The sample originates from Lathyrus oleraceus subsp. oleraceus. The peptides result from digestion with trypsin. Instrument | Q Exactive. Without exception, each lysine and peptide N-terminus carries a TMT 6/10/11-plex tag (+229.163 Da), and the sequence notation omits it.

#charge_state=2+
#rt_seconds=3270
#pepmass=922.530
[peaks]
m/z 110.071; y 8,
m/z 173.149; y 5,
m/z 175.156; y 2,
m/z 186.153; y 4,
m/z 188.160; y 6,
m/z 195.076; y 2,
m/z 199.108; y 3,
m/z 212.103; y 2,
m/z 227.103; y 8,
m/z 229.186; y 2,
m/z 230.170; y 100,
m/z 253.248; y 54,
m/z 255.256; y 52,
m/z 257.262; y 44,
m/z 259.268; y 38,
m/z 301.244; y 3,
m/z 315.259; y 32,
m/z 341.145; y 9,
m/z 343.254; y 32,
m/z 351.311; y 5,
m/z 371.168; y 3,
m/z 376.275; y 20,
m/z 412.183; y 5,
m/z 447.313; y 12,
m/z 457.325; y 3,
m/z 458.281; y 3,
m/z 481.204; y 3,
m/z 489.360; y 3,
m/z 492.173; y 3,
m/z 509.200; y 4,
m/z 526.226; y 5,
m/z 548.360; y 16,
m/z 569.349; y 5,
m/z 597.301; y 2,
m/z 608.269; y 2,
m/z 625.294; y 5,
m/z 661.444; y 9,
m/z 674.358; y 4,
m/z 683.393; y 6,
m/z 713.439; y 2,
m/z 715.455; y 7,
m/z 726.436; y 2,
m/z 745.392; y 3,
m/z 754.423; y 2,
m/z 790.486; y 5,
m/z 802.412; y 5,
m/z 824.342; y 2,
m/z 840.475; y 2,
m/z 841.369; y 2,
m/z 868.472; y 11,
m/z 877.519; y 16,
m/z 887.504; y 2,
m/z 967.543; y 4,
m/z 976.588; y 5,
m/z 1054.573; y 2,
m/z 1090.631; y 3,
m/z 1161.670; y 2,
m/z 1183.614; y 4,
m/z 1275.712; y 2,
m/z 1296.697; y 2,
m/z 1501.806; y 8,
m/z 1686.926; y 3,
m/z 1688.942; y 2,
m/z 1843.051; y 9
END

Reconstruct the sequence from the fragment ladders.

Taking the precursor at m/z 922.530 with its charge of 2+, we get a neutral mass of 1843.045 Da.

y ions: C-terminus first, starting mass water plus a proton (19.018):
y1 376.275: +357.257 = K(+229.16)
y2 447.313: +71.038 = A
y3 548.360: +101.047 = T
y4 661.444: +113.084 = L/I
y5 790.486: +129.042 = E
y6 877.519: +87.033 = S
y7 976.588: +99.069 = V
y8 1090.631: +114.043 = N
y9 1161.670: +71.039 = A
y10 1275.712: +114.042 = N
y12 1501.806: +226.094 = a gap that fits E + P (order open)
Going from the last y ion to the whole peptide (MH+): 342.25 = L/I with the terminal +229.16

b ions, from the N-terminus, starting at a proton (1.007):
b1 343.254: +342.247 = L/I with the terminal +229.16
b3 569.349: +226.095 = a gap that fits E + P (order open)
b4 683.393: +114.044 = N
b5 754.423: +71.030 = A
b6 868.472: +114.049 = N
b7 967.543: +99.071 = V
b8 1054.573: +87.030 = S
b9 1183.614: +129.041 = E
b10 1296.697: +113.083 = L/I
Remainder from the last b ion to MH+ minus water: 529.35 = an open gap

What the steps support is L[gap 226.095]NANVSELTAK; they leave the rest open. Any L could be I.

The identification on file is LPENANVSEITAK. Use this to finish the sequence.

PE accounts for the 226.095 gap (calc. 226.095).
Whole peptide: calculated 1843.046 Da, measured 1843.045.

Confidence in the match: almost certain, 99%
Peak labels:
- 376.28: y1
- 447.31: y2
- 548.36: y3
- 661.44: y4
- 790.49: y5
- 877.52: y6
- 976.59: y7
- 1090.63: y8
- 1161.67: y9
- 1275.71: y10
- 1501.81: y12
- 343.25: b1
- 569.35: b3
- 683.39: b4
- 754.42: b5
- 868.47: b6
- 967.54: b7
- 1054.57: b8
- 1183.61: b9
- 1296.70: b10
- 315.26: a1
- 726.44: a5
- 840.48: a6
- 341.15: PEN internal
- 412.18: PENA internal
- 526.23: PENAN internal
- 625.29: PENANV internal
- 230.17: tag ion